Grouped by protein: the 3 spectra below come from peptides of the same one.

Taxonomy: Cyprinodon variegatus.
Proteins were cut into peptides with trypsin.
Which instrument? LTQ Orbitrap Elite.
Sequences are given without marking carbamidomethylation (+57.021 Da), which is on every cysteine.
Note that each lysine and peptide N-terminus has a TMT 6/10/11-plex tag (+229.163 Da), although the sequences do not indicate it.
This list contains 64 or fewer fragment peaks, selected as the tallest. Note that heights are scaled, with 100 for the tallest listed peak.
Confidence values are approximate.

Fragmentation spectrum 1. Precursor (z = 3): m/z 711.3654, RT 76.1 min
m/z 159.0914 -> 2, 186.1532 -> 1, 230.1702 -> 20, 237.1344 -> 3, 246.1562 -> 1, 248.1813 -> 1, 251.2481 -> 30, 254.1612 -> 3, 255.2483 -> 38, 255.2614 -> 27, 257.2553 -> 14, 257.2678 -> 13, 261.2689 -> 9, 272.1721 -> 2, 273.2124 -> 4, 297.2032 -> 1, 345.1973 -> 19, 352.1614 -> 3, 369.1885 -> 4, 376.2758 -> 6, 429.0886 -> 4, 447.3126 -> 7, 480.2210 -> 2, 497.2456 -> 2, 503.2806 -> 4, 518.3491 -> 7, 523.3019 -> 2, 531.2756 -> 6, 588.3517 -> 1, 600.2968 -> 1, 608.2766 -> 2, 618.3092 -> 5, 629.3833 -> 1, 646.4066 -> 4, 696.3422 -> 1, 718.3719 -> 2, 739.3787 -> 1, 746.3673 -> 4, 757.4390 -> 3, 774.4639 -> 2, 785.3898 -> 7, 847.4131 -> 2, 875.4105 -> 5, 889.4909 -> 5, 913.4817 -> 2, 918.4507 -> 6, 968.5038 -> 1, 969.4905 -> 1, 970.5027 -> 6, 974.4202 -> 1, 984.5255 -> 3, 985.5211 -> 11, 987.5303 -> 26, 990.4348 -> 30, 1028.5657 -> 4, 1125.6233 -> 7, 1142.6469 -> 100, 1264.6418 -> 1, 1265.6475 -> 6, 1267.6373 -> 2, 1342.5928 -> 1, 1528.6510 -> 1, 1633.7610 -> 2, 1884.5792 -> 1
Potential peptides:
  DWSQEDPRDQQAAK: 99%
Fragment annotation:
159.0914: imm. W
230.1702: cleaved tag
254.1612: int(PR)
345.1973: b1
369.1885: int(DPR)
376.2758: y1
447.3126: y2
497.2456: int(PRDQ)
503.2806: a2
518.3491: y3
523.3019: y7 2+
531.2756: b2
600.2968: b3-H2O
618.3092: b3
629.3833: y4-NH3
646.4066: y4
696.3422: int(PRDQQA)
718.3719: a4
746.3673: b4
757.4390: y5-NH3
774.4639: y5
847.4131: a5
875.4105: b5
889.4909: y6
990.4348: b6
1028.5657: y7-NH3
1125.6233: y8-NH3
1142.6469: y8

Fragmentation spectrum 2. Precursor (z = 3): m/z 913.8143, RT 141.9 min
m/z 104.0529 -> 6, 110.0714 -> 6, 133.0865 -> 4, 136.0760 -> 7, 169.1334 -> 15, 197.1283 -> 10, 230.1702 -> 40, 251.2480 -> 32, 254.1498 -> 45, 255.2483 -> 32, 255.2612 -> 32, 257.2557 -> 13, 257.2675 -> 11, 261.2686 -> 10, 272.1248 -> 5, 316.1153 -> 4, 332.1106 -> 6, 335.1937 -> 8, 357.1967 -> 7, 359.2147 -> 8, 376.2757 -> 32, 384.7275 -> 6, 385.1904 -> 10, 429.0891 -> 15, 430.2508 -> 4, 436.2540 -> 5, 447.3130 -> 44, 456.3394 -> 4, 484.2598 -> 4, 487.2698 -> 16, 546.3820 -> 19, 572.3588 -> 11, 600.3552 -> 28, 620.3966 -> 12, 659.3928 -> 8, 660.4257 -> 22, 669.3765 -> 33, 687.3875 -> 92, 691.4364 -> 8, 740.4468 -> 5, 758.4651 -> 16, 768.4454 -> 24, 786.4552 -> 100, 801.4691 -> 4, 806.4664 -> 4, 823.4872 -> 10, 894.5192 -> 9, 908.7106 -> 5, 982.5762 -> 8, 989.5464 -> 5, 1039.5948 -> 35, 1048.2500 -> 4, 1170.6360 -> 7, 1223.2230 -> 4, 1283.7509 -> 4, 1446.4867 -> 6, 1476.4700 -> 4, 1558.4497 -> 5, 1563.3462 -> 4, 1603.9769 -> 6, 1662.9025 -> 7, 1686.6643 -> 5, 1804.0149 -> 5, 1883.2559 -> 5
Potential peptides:
  EAGISVPVGMVASSSDEAYNVAK: 99%
Fragment annotation:
104.0529: imm. M
136.0760: imm. Y
169.1334: int(VP-CO)
197.1283: int(VP)
230.1702: cleaved tag
254.1498: int(PVG)
316.1153: int(DEA)
332.1106: int(SDE)
359.2147: b1
376.2757: y1
385.1904: int(PVGM)
430.2508: b2
447.3130: y2
484.2598: int(PVGMV)
487.2698: b3
546.3820: y3
572.3588: a4
600.3552: b4
659.3928: a5
660.4257: y4
669.3765: b5-H2O
687.3875: b5
758.4651: a6
768.4454: b6-H2O
786.4552: b6
806.4664: y5-NH3
823.4872: y5
894.5192: y6
982.5762: b8
1039.5948: b9
1170.6360: b10

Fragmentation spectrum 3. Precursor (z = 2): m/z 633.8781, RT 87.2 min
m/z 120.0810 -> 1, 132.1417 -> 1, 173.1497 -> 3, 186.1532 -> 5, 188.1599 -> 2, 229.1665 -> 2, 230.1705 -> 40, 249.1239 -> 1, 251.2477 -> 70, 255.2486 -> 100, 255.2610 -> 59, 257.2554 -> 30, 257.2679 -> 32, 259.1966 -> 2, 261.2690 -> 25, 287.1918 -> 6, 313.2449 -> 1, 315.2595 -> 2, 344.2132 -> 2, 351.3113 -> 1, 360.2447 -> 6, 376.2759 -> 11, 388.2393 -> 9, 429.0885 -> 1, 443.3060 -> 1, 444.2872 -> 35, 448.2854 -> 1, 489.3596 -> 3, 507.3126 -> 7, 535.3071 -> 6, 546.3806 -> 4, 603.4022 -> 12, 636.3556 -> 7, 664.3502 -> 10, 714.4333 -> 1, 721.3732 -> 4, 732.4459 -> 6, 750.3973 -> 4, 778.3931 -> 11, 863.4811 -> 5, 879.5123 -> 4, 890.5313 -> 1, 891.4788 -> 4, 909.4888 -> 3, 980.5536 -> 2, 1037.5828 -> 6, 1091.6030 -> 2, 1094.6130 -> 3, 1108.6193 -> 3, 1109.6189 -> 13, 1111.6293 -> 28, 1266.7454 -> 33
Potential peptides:
  GTFEGGLK: 99%
Fragment annotation:
120.0810: imm. F
230.1705: cleaved tag
259.1966: a1
287.1918: b1
360.2447: a2
376.2759: y1
388.2393: b2
489.3596: y2
507.3126: a3
535.3071: b3
546.3806: y3
603.4022: y4
636.3556: a4
664.3502: b4
714.4333: y5-H2O
721.3732: b5
732.4459: y5
750.3973: a6
778.3931: b6
863.4811: a7
879.5123: y6
891.4788: b7
980.5536: y7
1266.7454: prec

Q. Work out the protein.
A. Succinate--CoA ligase [ADP-forming] subunit beta, mitochondrial (SUCLA2, A0A3Q2DKI6).

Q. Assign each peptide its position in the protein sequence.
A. EAGISVPVGMVASSSDEAYNVAK (69-91), GTFEGGLK (112-119), DWSQEDPRDQQAAK (296-309).

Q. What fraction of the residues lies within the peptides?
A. They account for 45 of the protein's 466 residues (10%).